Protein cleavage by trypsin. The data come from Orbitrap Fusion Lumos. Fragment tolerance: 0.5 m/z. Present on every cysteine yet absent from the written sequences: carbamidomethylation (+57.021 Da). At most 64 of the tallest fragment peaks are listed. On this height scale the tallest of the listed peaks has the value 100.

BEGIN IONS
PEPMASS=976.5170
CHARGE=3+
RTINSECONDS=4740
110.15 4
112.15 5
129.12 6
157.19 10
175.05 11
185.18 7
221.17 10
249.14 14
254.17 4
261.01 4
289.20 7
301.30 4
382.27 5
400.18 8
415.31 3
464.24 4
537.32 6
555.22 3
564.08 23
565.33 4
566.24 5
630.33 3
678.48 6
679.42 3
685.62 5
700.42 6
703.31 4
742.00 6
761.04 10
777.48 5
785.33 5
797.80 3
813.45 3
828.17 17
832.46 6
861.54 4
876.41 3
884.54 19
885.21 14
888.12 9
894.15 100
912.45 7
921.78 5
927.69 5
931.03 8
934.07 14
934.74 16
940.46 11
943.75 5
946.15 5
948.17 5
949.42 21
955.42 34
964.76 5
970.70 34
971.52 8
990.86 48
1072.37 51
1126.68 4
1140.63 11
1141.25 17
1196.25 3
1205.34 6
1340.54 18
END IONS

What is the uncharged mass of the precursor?
2926.529 Da, obtained as 3 × (m/z − 1.00728).

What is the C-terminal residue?
R, that is, arginine.

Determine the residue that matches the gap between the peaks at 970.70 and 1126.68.
Spacing 155.98 -> arginine (R), residue mass 156.10.

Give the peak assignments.
175.05 = y(1)+, 703.31 = y(6)+, 970.70 = y(9)+, 1126.68 = y(10)+, 564.08 = y(10)++, 742.00 = y(14)++, 777.48 = y(15)++, 828.17 = y(16)++, 884.54 = y(17)++, 934.07 = y(18)++, 990.86 = y(19)++, 1072.37 = y(20)++, 1140.63 = y(21)++, 761.04 = y(21)+++, 1340.54 = y(25)++, 894.15 = y(25)+++, 249.14 = b(2)+, 785.33 = b(7)+, 157.19 = y(1)-H2O+, 888.12 = y(25)-H2O+++, 415.31 = b(4)-H2O+, 630.33 = b(6)-H2O+, 221.17 = a(2)+, 110.15 = imm H, 971.52 = y(9)+ M+1

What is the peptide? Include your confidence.
M(ox)TPSSQHYLVITALGADRPGIVNTITR (0.99)